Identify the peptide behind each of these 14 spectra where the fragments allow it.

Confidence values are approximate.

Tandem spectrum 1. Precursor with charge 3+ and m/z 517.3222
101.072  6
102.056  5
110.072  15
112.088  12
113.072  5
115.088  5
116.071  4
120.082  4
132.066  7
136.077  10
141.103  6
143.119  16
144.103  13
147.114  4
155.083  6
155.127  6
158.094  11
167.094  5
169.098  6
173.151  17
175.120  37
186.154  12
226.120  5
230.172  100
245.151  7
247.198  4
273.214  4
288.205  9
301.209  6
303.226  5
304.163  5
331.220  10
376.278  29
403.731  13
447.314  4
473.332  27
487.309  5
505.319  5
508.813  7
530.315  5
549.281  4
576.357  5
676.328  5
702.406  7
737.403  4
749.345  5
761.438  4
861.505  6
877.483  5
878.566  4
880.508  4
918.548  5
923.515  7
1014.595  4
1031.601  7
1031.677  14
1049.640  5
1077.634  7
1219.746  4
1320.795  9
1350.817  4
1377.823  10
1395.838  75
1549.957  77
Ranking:
- (+229.16)-TSGSTGK(+229.16)PK(+229.16), 0.35
Fragment annotation: 230.17 is cleaved tag; 303.23 is a1; 331.22 is b1; 376.28 is y1; 473.33 is y2; 530.32 is b7-H2O^2; 1049.64 is a7; 1077.63 is b7; 1219.75 is y8; 1549.96 is prec

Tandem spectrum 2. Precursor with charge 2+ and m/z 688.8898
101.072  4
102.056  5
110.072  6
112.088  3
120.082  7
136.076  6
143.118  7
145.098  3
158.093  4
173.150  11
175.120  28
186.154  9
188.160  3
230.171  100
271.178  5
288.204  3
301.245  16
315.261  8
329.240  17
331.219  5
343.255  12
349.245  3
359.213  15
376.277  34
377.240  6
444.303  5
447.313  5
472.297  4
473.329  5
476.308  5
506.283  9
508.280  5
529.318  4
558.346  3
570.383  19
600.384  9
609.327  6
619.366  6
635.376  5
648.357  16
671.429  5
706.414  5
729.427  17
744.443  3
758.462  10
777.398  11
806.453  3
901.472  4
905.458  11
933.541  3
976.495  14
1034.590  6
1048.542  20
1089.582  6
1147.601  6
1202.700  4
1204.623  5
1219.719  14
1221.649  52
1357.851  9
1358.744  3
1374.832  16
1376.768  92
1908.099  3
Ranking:
- (+229.16)-VFGDEQAIIR, 0.99
Backbone bonds with an ion: 8 of 9
Fragment annotation: 101.07 is imm(Q); 102.06 is imm(E); 112.09 is imm(R-NH3); 120.08 is imm(F); 158.09 is y1-NH3; 175.12 is y1; 230.17 is cleaved tag; 271.18 is y2-NH3; 288.20 is y2; 301.25 is a1; 329.24 is b1; 476.31 is b2; 600.38 is y5; 648.36 is b4; 729.43 is y6; 777.40 is b5; 901.47 is y8; 905.46 is b6; 976.50 is b7; 1048.54 is y9; 1089.58 is b8; 1376.77 is prec

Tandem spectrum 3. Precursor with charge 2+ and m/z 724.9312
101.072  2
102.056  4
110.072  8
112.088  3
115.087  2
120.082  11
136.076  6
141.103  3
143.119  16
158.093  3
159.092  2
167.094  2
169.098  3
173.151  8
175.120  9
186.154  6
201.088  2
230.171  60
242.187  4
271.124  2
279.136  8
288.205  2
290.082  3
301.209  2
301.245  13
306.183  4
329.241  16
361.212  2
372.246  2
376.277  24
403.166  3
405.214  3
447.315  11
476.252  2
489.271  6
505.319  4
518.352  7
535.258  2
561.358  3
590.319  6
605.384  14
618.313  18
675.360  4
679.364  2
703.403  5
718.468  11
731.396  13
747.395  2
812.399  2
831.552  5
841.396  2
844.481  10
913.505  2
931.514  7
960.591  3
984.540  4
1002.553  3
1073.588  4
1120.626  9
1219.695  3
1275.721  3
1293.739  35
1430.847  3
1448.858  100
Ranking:
- (+229.16)-VC(+57.02)EILSAAK(+229.16), 0.99
Backbone bonds with an ion: 8 of 8
Fragment annotation: 102.06 is imm(E); 230.17 is cleaved tag; 301.25 is a1; 329.24 is b1; 376.28 is y1; 403.17 is internal C(+57.02)EI; 447.32 is y2; 489.27 is b2; 518.35 is y3; 590.32 is a3; 605.38 is y4; 618.31 is b3; 703.40 is a4; 718.47 is y5; 731.40 is b4; 831.55 is y6; 844.48 is b5; 913.51 is b6-H2O; 931.51 is b6; 960.59 is y7; 984.54 is b7-H2O; 1002.55 is b7; 1073.59 is b8; 1120.63 is y8; 1448.86 is prec

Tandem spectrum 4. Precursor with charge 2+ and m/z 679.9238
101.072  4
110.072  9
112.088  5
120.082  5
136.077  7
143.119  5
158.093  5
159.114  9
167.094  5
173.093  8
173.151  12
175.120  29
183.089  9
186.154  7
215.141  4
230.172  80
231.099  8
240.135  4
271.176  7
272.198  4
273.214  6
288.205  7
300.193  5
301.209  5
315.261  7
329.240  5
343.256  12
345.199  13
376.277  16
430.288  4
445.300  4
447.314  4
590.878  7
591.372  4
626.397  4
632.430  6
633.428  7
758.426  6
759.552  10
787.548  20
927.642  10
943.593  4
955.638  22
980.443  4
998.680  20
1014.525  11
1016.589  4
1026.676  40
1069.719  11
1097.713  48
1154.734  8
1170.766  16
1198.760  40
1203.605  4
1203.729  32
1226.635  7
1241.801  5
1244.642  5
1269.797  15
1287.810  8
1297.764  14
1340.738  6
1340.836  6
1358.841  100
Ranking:
- (+229.16)-LSK(+229.16)PAAATAA, 0.99
Backbone bonds with an ion: 8 of 9
Fragment annotation: 230.17 is cleaved tag; 240.14 is internal PAA; 315.26 is a1; 343.26 is b1; 430.29 is b2; 590.88 is b8-H2O^2; 591.37 is b8-NH3^2; 626.40 is b9-H2O^2; 759.55 is a3; 787.55 is b3; 927.64 is a5; 955.64 is b5; 998.68 is a6; 1016.59 is y9; 1026.68 is b6; 1069.72 is a7; 1097.71 is b7; 1170.77 is a8; 1198.76 is b8; 1241.80 is a9; 1269.80 is b9; 1358.84 is prec

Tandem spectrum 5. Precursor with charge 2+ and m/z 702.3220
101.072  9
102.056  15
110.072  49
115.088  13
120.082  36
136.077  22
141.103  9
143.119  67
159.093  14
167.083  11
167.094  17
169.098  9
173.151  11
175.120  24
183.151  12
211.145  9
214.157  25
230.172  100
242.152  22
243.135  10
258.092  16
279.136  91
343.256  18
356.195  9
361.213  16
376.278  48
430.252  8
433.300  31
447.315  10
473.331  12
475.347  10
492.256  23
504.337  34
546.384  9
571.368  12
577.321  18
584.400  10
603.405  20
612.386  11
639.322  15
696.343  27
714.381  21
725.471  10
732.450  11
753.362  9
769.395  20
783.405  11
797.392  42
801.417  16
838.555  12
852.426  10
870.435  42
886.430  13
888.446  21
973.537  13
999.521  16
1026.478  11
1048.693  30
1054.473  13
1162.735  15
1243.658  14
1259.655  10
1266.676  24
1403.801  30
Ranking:
- (+229.16)-MMFGTPC(+57.02)APY, 0.99
Backbone bonds with an ion: 7 of 9
Fragment annotation: 120.08 is imm(F); 136.08 is imm(Y); 230.17 is cleaved tag; 279.14 is y2; 361.21 is b1; 492.26 is b2; 639.32 is b3; 696.34 is b4; 769.40 is a5; 797.39 is b5; 1026.48 is a7; 1054.47 is b7

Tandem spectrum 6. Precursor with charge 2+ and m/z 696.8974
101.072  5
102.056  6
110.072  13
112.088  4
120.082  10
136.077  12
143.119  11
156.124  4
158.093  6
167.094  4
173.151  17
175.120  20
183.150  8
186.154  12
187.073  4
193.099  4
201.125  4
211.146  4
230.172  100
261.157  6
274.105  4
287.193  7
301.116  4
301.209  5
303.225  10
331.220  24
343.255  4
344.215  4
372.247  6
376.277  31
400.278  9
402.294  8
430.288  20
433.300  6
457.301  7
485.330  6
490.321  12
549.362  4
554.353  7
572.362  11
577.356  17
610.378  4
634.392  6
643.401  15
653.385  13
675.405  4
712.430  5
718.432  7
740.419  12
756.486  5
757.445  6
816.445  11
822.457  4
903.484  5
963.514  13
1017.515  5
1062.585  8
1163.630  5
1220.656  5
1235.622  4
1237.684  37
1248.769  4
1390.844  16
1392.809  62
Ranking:
- (+229.16)-TVFYYNK(+229.16), 0.99
Backbone bonds with an ion: 6 of 6
Fragment annotation: 120.08 is imm(F); 136.08 is imm(Y); 230.17 is cleaved tag; 303.23 is a1; 331.22 is b1; 376.28 is y1; 402.29 is a2; 430.29 is b2; 490.32 is y2; 549.36 is a3; 577.36 is b3; 653.39 is y3; 712.43 is a4; 740.42 is b4; 816.45 is y4; 903.48 is b5; 963.51 is y5; 1062.59 is y6

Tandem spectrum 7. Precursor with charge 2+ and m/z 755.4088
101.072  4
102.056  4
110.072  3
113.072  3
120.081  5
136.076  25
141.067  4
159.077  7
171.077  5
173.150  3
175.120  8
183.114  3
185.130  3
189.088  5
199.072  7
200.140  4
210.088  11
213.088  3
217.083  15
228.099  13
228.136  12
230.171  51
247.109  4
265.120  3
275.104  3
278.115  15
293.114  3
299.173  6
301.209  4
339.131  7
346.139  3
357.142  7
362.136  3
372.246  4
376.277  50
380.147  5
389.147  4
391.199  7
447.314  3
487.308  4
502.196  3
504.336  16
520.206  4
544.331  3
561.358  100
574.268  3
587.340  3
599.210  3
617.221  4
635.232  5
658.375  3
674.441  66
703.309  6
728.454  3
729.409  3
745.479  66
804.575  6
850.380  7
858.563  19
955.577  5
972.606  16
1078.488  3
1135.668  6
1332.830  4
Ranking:
- GTSEYNLALGQK(+229.16), 0.99
Backbone bonds with an ion: 9 of 11
Fragment annotation: 101.07 is imm(Q); 102.06 is imm(E); 136.08 is imm(Y); 141.07 is b2-H2O; 159.08 is b2; 171.08 is internal TS-H2O; 185.13 is internal LA; 189.09 is internal TS; 199.07 is internal SE-H2O; 200.14 is internal NL-CO; 217.08 is internal SE; 228.10 is b3-H2O; 228.14 is internal NL; 230.17 is cleaved tag; 265.12 is internal EY-CO; 275.10 is internal EY-H2O; 278.12 is internal YN; 293.11 is internal EY; 299.17 is internal NLA; 357.14 is b4-H2O; 362.14 is internal SEY-H2O; 376.28 is y1; 380.15 is internal SEY; 391.20 is internal YNL; 487.31 is y2-NH3; 504.34 is y2; 520.21 is b5-H2O; 544.33 is y3-NH3; 561.36 is y3; 635.23 is b6-NH3; 674.44 is y4; 728.45 is y5-NH3; 745.48 is y5; 858.56 is y6; 955.58 is y7-NH3; 972.61 is y7; 1135.67 is y8

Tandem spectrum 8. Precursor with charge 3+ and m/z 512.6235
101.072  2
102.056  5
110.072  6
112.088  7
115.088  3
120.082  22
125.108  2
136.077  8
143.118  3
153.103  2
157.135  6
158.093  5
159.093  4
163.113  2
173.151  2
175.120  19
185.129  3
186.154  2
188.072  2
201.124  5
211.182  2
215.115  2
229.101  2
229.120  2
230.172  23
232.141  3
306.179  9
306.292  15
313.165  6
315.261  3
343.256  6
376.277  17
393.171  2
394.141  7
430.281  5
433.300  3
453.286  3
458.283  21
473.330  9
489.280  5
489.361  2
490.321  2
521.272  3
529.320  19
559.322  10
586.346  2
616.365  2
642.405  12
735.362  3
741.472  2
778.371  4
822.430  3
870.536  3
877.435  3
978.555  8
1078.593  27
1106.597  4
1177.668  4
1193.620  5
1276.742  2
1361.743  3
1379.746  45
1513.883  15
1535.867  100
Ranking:
- (+229.16)-LDAIVVDEVVGR and a sodium ion in place of a proton (+21.982 Da), position not fixed by the fragments, 0.90
Fragment annotation: 102.06 is imm(E); 112.09 is imm(R-NH3); 158.09 is y1-NH3; 175.12 is y1; 215.12 is y2-NH3; 230.17 is cleaved tag; 232.14 is y2; 315.26 is a1; 343.26 is b1; 430.28 is y4; 458.28 is b2; 529.32 is b3; 559.32 is y5; 642.41 is b4; 741.47 is b5; 778.37 is y7-NH3; 877.44 is y8-NH3; 1078.59 is y10; 1106.60 is b8; 1193.62 is y11; 1361.74 is b11; 1535.87 is prec

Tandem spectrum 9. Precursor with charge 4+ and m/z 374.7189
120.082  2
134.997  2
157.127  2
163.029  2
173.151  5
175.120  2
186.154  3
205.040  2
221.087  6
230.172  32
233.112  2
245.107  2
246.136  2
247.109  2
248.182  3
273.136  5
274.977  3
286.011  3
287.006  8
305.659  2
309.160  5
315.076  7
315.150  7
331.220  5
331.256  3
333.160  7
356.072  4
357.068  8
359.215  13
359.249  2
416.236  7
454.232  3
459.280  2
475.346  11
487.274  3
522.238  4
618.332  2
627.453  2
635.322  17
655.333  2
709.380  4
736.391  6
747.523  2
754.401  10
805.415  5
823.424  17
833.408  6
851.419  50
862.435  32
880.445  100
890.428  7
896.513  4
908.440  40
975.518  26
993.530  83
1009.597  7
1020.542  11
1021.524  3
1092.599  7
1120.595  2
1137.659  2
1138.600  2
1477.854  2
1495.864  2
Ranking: none found

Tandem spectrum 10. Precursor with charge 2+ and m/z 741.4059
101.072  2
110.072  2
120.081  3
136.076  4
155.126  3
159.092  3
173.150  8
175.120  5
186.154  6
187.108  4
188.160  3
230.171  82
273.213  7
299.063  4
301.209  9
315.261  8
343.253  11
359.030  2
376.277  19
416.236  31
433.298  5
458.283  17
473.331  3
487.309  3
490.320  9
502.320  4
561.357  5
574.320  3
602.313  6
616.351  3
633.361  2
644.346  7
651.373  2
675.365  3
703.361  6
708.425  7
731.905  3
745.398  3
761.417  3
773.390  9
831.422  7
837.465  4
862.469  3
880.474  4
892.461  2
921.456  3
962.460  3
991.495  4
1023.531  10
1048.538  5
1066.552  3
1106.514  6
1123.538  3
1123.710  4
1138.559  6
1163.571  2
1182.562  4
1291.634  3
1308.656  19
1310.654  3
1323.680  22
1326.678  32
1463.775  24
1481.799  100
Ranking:
- (+229.16)-IDGEEFAGGK(+229.16) via the M+1 peak, 0.99
Backbone bonds with an ion: 8 of 9
Fragment annotation: 120.08 is imm(F); 230.17 is cleaved tag; 315.26 is a1; 343.25 is b1; 376.28 is y1; 433.30 is y2; 458.28 is b2; 487.31 is a3; 490.32 is y3; 561.36 is y4; 616.35 is a4; 644.35 is b4; 708.43 is y5; 731.91 is prec-H2O^2; 745.40 is a5; 773.39 is b5; 837.47 is y6; 991.50 is b7; 1023.53 is y8; 1138.56 is y9

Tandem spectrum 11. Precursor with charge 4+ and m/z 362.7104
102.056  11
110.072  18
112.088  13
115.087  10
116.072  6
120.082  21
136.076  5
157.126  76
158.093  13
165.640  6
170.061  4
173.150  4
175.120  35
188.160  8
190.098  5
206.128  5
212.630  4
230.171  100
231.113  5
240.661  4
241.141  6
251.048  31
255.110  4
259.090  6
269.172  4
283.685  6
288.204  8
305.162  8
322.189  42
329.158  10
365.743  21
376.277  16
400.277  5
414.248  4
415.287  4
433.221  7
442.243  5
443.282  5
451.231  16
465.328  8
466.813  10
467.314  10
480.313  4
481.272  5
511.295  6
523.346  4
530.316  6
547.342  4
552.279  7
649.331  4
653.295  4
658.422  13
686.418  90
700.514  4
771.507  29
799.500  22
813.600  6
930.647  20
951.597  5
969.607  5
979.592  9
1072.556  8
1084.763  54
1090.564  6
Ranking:
- K(+229.16)GDRLPTEFR, 0.98
Backbone bonds with an ion: 9 of 9
Fragment annotation: 102.06 is imm(E); 112.09 is imm(R-NH3); 120.08 is imm(F); 158.09 is y1-NH3; 175.12 is y1; 230.17 is cleaved tag; 305.16 is y2-NH3; 322.19 is y2; 329.16 is internal GDR; 415.29 is b2; 433.22 is y3-H2O; 442.24 is internal GDRL; 451.23 is y3; 530.32 is b3; 552.28 is y4; 649.33 is y5; 658.42 is a4; 686.42 is b4; 771.51 is a5; 799.50 is b5; 979.59 is b7-H2O; 1072.56 is y9-H2O; 1090.56 is y9

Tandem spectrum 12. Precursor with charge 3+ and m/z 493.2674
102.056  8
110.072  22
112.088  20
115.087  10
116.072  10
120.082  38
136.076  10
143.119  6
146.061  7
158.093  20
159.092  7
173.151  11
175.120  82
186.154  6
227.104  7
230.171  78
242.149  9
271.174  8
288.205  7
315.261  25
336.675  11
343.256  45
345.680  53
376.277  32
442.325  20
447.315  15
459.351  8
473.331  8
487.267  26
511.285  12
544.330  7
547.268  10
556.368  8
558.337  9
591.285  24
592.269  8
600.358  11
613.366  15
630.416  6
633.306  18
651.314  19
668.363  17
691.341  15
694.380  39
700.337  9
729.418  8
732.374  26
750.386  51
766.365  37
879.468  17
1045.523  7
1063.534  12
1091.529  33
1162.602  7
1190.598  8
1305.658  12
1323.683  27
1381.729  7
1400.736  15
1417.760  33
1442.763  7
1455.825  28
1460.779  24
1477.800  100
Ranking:
- (+229.16)-IVNGDVPEVLR + a calcium ion in place of two protons (+37.947 Da) (site open), 0.90
Fragment annotation: 102.06 is imm(E); 112.09 is imm(R-NH3); 158.09 is y1-NH3; 175.12 is y1; 230.17 is cleaved tag; 271.17 is y2-NH3; 288.21 is y2; 315.26 is a1; 343.26 is b1; 442.33 is b2; 487.27 is prec-H2O^3; 556.37 is b3; 613.37 is y5; 766.37 is b5; 1063.53 is a8; 1091.53 is b8; 1162.60 is a9; 1190.60 is b9; 1477.80 is prec

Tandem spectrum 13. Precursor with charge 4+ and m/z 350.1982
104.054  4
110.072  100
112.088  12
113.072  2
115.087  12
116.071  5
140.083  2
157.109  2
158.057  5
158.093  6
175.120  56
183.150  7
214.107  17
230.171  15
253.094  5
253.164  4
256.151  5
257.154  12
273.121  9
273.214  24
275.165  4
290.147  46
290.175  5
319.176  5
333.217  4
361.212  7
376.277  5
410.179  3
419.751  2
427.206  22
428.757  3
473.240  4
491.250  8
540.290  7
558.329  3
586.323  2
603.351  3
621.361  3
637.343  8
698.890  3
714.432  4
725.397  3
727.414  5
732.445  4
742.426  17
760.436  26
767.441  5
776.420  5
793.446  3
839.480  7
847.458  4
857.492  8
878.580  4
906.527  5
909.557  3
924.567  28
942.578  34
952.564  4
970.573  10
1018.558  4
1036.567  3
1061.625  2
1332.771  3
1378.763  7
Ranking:
- (+229.16)-M(+15.99)NLRPLHDR via the M+1 peak, 0.98
Backbone bonds with an ion: 7 of 8
Fragment annotation: 104.05 is imm(M); 110.07 is imm(H); 112.09 is imm(R-NH3); 157.11 is y1-H2O; 158.09 is y1-NH3; 175.12 is y1; 214.11 is y3^2; 230.17 is cleaved tag; 253.09 is internal HD; 273.12 is y2-NH3; 290.15 is y2; 319.18 is y5^2; 410.18 is y3-NH3; 427.21 is y3; 473.24 is b2-H2O; 491.25 is b2; 540.29 is y4; 586.32 is b3-H2O; 637.34 is y5; 698.89 is prec^2; 732.45 is a4; 742.43 is b4-H2O; 760.44 is b4; 776.42 is y6-NH3; 793.45 is y6; 839.48 is b5-H2O; 857.49 is b5; 906.53 is y7; 942.58 is a6; 952.56 is b6-H2O; 970.57 is b6

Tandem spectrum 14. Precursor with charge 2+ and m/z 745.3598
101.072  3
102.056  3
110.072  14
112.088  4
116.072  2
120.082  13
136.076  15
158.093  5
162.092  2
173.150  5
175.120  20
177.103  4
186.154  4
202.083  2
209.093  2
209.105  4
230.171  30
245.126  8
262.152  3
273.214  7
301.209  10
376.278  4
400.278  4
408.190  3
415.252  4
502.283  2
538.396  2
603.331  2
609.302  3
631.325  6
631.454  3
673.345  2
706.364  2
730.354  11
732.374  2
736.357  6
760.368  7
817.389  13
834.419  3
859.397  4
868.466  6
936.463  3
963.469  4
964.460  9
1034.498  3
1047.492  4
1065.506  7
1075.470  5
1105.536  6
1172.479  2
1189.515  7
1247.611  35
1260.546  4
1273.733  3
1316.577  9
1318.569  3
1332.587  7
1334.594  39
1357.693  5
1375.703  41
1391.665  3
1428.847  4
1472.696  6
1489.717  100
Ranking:
- (+229.16)-ANSEEGFTYSR, 0.99
Backbone bonds with an ion: 10 of 10
Fragment annotation: 102.06 is imm(E); 112.09 is imm(R-NH3); 120.08 is imm(F); 136.08 is imm(Y); 158.09 is y1-NH3; 175.12 is y1; 230.17 is cleaved tag; 245.13 is y2-NH3; 262.15 is y2; 273.21 is a1; 301.21 is b1; 408.19 is y3-NH3; 415.25 is b2; 502.28 is b3; 603.33 is a4; 631.33 is b4; 730.35 is y6; 732.37 is a5; 736.36 is prec-H2O^2; 760.37 is b5; 817.39 is b6; 859.40 is y7; 936.46 is a7; 964.46 is b7; 1047.49 is b8-H2O; 1065.51 is b8; 1075.47 is y9; 1172.48 is y10-NH3; 1189.52 is y10; 1489.72 is prec

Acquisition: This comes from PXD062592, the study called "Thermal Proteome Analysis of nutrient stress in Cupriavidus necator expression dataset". Sample origin: Cupriavidus necator H16. Digestion enzyme: trypsin. Spectrometer: Q Exactive. Where isotope peaks gave a fragment's charge, it was converted to its singly charged m/z.